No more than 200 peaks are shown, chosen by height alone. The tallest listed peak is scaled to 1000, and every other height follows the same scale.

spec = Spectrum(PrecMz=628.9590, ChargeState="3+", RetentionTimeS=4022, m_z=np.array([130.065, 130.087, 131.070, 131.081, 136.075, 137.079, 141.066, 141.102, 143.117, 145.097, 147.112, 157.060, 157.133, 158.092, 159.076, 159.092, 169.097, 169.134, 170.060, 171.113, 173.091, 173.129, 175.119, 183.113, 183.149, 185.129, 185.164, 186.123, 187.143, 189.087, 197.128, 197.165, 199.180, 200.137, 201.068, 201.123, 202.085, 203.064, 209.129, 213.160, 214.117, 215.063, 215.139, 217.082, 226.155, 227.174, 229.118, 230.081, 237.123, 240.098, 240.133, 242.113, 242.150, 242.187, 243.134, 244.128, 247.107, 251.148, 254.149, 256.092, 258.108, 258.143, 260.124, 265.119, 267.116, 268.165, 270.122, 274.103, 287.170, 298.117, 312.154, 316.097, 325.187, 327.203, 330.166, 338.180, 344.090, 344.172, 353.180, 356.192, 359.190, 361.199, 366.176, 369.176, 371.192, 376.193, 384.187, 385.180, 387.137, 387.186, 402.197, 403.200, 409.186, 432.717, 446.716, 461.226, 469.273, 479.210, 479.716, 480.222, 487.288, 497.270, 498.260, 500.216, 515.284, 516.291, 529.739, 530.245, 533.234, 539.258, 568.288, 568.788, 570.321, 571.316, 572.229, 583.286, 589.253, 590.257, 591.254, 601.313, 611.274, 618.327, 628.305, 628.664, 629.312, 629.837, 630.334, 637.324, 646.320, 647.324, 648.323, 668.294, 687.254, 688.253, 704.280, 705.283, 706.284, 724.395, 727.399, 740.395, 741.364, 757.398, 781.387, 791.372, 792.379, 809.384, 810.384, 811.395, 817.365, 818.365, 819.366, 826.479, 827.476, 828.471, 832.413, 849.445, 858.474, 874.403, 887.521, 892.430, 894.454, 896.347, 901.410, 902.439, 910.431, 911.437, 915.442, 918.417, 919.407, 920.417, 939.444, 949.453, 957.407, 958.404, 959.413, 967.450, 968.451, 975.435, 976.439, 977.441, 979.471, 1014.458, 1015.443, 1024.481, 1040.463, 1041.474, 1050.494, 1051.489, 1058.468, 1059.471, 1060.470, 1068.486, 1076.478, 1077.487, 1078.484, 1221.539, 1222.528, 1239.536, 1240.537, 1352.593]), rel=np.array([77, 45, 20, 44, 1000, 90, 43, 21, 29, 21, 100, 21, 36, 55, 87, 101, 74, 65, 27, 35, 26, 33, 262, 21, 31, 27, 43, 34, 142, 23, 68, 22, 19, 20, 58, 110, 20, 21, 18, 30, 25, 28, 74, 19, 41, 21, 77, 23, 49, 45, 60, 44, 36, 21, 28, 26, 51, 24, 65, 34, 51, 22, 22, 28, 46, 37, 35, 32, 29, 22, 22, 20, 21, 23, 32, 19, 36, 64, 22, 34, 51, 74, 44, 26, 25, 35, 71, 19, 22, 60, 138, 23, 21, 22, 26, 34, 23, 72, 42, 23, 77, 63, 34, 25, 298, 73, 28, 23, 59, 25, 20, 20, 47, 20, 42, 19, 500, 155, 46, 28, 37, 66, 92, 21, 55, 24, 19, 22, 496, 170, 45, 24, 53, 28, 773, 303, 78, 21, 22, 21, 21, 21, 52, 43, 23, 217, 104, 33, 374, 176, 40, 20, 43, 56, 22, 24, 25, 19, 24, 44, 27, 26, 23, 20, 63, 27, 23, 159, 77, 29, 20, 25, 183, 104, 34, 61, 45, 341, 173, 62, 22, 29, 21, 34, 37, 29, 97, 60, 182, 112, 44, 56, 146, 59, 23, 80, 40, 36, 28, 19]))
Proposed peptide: KGTDIMYTGTLDC(nem)WR 99%
Mods: N-ethylmaleimide on C13
Calculated mass: 1883.8546 Da
Error: +0.3 ppm
Bond coverage: 13 of 14
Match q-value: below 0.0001
Measured neutral mass: 1883.855 Da
Fragment ions: imm Y at 136.075, y4 at 704.280, y3 at 589.253, b6 at 646.320, y5 at 817.365, y7 at 975.435, y4 M+1 at 705.283, b5 at 515.284, y1 at 175.119, b7 at 809.384, y8-H2O at 1058.468, y5 M+1 at 818.365, y7 M+1 at 976.439, b6 M+1 at 647.324, y6 at 918.417, y3 M+1 at 590.257, y8 at 1076.478, int. TL-CO at 187.143, b4 at 402.197, y8-H2O M+1 at 1059.471, int. DI-CO at 201.123, b7 M+1 at 810.384, imm W at 159.092, b10-H2O at 1050.494, imm Y M+1 at 137.079, int. GT at 159.076, y9-H2O at 1221.539, y4 M+2 at 706.284, a5 at 487.288, int. DI at 229.118, b2-NH3 at 169.097, y2 at 361.199, int. TL at 215.139, b5 M+1 at 516.291, y7-H2O++ at 479.210, b4-H2O at 384.187, int. TL-H2O at 197.128, a6 at 618.327, y2-NH3 at 344.172, b8 at 910.431, b5-H2O at 497.270, y7 M+2 at 977.441, b9 at 967.450, int. GTDI at 387.186, b10-H2O M+1 at 1051.489, y8 M+1 at 1077.487, y1-NH3 at 158.092, y4-NH3 at 687.254, a7 at 781.387, int. YT-H2O at 247.107, int. YT-CO at 237.123, b6 M+2 at 648.323, b9 M+1 at 968.451, y8-H2O M+2 at 1060.470, int. TGT-H2O at 242.113, int. GT-CO at 131.081, int. GT-H2O at 141.066, b7-H2O at 791.372, y7-H2O++ M+1 at 479.716, y3-NH3 at 572.229, y5 M+2 at 819.366, y9-H2O++ at 611.274, y9 at 1239.536, int. DC(nem) at 344.090, int. GTD-H2O at 256.092, b2 at 186.123, int. GTD at 274.103, int. TDI at 330.166, b3 at 287.170, y4-NH3 M+1 at 688.253, y9 M+1 at 1240.537, int. YT at 265.119, y8-H2O++ at 529.739, b8 M+1 at 911.437, b8-H2O++ at 446.716, int. TD-CO at 189.087, y7-H2O++ M+2 at 480.222, b4 M+1 at 403.200, b7-H2O M+1 at 792.379, y8 M+2 at 1078.484, y8-H2O++ M+1 at 530.245, b5++ at 258.143, int. TDI-H2O at 312.154, int. TGT at 260.124, y5++ at 409.186, int. DC(nem)-CO at 316.097, int. TD at 217.082

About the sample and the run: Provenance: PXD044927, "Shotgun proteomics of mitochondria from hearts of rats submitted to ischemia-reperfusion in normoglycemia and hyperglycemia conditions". Sample source (organism): Rattus norvegicus. The sample: material: cardiac mitochondria; treatment: ex vivo ischemia-reperfusion; medium: hyperglycemic Krebs-Henseleit buffer. Digestion: trypsin. Spectra were acquired on Q Exactive HF.